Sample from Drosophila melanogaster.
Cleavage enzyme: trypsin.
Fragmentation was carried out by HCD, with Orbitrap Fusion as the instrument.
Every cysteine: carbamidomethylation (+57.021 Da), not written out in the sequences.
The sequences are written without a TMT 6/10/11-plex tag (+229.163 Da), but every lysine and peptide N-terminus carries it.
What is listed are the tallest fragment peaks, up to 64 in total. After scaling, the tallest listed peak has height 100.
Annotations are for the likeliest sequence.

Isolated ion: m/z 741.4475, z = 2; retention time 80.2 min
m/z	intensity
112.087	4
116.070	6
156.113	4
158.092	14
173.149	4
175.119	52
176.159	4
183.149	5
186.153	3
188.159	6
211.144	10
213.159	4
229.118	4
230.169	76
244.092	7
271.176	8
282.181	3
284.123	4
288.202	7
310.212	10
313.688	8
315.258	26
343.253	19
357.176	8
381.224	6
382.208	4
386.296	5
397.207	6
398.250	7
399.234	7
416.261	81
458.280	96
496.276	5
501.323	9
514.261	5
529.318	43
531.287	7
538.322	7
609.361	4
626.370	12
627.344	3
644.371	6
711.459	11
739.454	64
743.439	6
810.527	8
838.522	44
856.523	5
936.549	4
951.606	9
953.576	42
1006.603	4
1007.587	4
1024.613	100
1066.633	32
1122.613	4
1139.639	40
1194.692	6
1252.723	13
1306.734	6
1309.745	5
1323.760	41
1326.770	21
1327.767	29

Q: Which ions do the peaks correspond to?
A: y1 +R (175.119), y2 +L (288.202), y3 +Q (416.261), y4 +D (531.287), y5 +L (644.371), y6 +V (743.439), y7 +L (856.523), y8 +P (953.576), y9 +A (1024.613), y10 +D (1139.639), b1 +I (343.253), b2 +D (458.280), b3 +A (529.318), b4 +P (626.370), b5 +L (739.454), b6 +V (838.522), b7 +L (951.606), b8 +D (1066.633), b9 +Q (1194.692), y1-NH3 (158.092), y2-NH3 (271.176), y3-H2O (398.250), y3-NH3 (399.234), y4-NH3 (514.261), y5-NH3 (627.344), y8-NH3 (936.549), y9-H2O (1006.603), y9-NH3 (1007.587), y10-NH3 (1122.613), a1 (315.258), a3 (501.323), a5 (711.459), a6 (810.527), int. PL-CO (183.149), int. PL (211.144), int. LV (213.159), int. LD (229.118), int. DQ (244.092), int. APL (282.181), int. DAP (284.123), int. PLV (310.212), int. LDQ (357.176), int. DAPL (397.207), int. PLVLD (538.322), Imm-R-NH3 (112.087), intact tag (230.169)

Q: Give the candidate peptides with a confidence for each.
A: IDAPLVLDQLR
Reliability: 99%
Not ruled out: -